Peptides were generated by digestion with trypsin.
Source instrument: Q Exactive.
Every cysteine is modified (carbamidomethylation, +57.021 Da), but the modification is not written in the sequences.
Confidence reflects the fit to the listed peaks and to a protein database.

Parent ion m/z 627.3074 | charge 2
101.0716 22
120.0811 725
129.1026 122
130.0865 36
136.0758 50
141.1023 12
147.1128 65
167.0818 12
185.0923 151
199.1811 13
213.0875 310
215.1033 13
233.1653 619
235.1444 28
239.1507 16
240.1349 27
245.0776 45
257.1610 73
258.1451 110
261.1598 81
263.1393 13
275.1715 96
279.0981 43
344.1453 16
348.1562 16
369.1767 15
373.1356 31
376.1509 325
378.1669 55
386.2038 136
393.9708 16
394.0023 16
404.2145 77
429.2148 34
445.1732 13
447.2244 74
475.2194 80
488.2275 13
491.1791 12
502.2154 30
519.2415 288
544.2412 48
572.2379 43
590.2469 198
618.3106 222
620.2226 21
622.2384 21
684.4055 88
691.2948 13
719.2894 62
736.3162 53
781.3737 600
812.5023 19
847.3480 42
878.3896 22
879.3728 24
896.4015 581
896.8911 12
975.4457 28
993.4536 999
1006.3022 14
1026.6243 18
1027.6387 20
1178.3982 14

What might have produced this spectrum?
FLPDYVDEQK (99%)

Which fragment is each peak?
  101.07 Q immonium
  120.08 F immonium
  129.10 y1-H2O
  130.09 y1-NH3
  136.08 Y immonium
  147.11 y1
  185.09 internal PD-CO
  213.09 internal PD
  215.10 internal VD
  233.17 a2
  235.14 internal YV-CO
  245.08 internal DE
  257.16 y2-H2O
  258.15 y2-NH3
  261.16 b2
  263.14 internal YV
  275.17 y2
  279.10 internal DY
  344.15 internal VDE
  373.14 internal DEQ
  376.15 internal PDY
  378.17 internal DYV
  386.20 y3-H2O
  404.21 y3
  475.22 internal PDYV
  488.23 y8-H2O^2
  502.22 y4-NH3
  519.24 y4
  590.25 internal PDYVD
  618.31 y5
  719.29 internal PDYVDE
  781.37 y6
  878.39 y7-H2O
  879.37 y7-NH3
  896.40 y7
  975.45 y8-H2O
  993.45 y8

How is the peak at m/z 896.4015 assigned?
At m/z 896.4015 the ion is y7, which denotes the last 7 residues (DYVDEQK), charge 1+.

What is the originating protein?
Pyruvate, phosphate dikinase (ppdK, A0A0B7GVS2, Treponema phagedenis), residues 802 to 811.